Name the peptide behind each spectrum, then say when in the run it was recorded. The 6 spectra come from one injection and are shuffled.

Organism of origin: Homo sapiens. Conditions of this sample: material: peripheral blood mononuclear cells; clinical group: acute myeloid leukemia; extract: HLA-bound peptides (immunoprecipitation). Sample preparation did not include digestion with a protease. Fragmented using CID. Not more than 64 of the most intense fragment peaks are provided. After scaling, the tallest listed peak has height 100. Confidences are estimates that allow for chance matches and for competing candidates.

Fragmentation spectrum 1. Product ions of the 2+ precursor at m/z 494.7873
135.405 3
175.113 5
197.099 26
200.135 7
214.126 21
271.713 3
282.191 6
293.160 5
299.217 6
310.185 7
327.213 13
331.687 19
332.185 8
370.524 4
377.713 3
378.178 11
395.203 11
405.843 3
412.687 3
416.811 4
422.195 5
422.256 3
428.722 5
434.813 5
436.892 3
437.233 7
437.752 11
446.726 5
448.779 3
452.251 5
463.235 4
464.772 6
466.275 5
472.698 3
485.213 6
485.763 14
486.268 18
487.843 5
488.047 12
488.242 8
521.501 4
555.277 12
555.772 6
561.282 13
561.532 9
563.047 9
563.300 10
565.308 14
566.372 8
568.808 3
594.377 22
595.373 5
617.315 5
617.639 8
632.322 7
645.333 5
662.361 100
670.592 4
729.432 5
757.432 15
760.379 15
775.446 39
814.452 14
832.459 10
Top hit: GRIPGIYGR, very high
Identified fragments: b2 214.126 | a3 299.217 | b3-NH3 310.185 | b3 327.213 | y6++ 331.687 | y3-NH3 378.178 | y3 395.203 | y8++ 466.275 | prec-NH3++ 486.268 | y5 565.308 | a6 566.372 | b6 594.377 | y6-NH3 645.333 | y6 662.361 | b7 757.432 | y7 775.446 | b8 814.452
tR = 56.7 min

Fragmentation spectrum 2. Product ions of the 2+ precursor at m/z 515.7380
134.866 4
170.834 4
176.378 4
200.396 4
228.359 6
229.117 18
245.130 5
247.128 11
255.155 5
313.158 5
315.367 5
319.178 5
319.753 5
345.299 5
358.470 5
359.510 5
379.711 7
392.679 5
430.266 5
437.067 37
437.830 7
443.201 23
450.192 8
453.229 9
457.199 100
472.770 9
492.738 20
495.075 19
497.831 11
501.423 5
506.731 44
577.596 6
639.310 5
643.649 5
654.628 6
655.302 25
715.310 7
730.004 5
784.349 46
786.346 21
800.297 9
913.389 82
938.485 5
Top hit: LMAHAMEEV, very high
Identified fragments: y2-H2O 229.117 | b2 245.130 | y2 247.128 | b7++ 392.679 | y8-H2O++ 450.192 | b4 453.229 | b8++ 457.199 | prec-H2O++ 506.731 | b6 655.302 | y6 715.310 | b7 784.349 | y7 786.346 | b8 913.389
tR = 70.5 min

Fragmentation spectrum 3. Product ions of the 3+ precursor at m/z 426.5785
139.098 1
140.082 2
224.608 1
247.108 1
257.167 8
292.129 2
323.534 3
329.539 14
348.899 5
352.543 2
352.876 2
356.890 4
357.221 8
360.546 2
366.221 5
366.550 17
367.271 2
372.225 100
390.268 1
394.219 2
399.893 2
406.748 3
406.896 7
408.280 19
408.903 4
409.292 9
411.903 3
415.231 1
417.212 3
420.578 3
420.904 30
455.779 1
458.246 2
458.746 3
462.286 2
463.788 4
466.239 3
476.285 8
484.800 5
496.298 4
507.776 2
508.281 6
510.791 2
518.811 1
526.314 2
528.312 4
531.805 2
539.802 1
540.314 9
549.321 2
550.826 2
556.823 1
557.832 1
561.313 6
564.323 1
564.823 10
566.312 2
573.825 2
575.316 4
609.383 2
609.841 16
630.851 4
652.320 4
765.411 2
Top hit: RTVRIWRQY, very high
Identified fragments: b4++ 257.167 | y2-H2O 292.129 | b3 357.221 | b6++ 406.748 | prec-H2O+++ 420.578 | prec-NH3+++ 420.904 | y3 466.239 | b7-NH3++ 476.285 | b7++ 484.800 | b4-NH3 496.298 | y7++ 510.791 | b8-NH3++ 540.314 | y8++ 561.313 | b5-NH3 609.383 | y4 652.320 | y5 765.411
tR = 59.0 min

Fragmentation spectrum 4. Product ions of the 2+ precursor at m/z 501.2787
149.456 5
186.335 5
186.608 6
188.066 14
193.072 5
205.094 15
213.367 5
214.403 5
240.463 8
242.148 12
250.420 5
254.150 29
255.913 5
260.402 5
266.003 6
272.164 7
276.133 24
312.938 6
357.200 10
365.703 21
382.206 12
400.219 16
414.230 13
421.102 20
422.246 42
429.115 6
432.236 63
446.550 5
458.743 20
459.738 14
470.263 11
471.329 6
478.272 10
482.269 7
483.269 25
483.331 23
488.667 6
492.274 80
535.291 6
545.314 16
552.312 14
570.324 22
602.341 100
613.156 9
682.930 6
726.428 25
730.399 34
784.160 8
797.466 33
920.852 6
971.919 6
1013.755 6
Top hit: GTLQGIRAW, very high
Identified fragments: y1 205.094 | internal LQ 242.148 | b3-H2O 254.150 | b3 272.164 | y2 276.133 | y6++ 365.703 | b4-H2O 382.206 | b4 400.219 | y7++ 422.246 | y3 432.236 | prec-H2O++ 492.274 | y4 545.314 | b6-H2O 552.312 | b6 570.324 | y5 602.341 | b7 726.428 | y6 730.399 | b8 797.466
tR = 98.9 min

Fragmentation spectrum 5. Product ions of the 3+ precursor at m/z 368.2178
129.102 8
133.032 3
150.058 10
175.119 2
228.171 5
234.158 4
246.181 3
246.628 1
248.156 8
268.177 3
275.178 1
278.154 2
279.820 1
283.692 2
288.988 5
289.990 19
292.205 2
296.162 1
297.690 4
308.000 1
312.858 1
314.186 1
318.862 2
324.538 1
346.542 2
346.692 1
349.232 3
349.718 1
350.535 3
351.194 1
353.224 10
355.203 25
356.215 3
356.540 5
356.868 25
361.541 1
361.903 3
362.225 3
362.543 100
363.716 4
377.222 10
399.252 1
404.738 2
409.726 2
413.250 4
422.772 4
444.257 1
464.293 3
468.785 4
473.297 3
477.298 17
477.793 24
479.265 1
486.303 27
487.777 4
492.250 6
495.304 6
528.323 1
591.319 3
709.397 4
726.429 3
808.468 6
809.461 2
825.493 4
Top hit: KRVQVDVKM, very high
Identified fragments: y1 150.058 | internal VK 228.171 | y4++ 246.628 | b4-NH3++ 248.156 | b2-NH3 268.177 | y2 278.154 | y5++ 296.162 | b5-NH3++ 297.690 | b6-NH3++ 355.203 | prec-NH3+++ 362.543 | b6++ 363.716 | y3 377.222 | b7-NH3++ 404.738 | y7++ 409.726 | b7++ 413.250 | b8-NH3++ 468.785 | b8++ 477.298 | y8-NH3++ 479.265 | y8++ 487.777 | y4 492.250 | b4-NH3 495.304 | y5 591.319 | b6-NH3 709.397 | b6 726.429 | b7-NH3 808.468 | b7 825.493
tR = 45.4 min

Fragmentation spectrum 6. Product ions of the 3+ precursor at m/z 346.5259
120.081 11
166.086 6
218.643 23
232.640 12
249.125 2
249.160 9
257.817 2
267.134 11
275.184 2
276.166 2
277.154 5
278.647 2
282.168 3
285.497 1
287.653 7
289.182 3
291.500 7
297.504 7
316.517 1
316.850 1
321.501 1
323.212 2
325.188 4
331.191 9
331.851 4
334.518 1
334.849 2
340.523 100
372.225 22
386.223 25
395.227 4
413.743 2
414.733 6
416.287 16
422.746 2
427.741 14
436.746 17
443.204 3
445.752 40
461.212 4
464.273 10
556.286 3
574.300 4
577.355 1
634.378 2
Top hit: GRLHLGHTF, very high
Identified fragments: imm. F 120.081 | y1 166.086 | b4++ 232.640 | y2-H2O 249.125 | y2 267.134 | y5-H2O++ 278.647 | y5++ 287.653 | b5++ 289.182 | prec-H2O+++ 340.523 | b7++ 386.223 | b8-H2O++ 427.741 | b8++ 436.746 | y4-H2O 443.204 | y4 461.212 | b4 464.273 | y5-H2O 556.286 | y5 574.300 | b5 577.355 | b6 634.378
tR = 56.5 min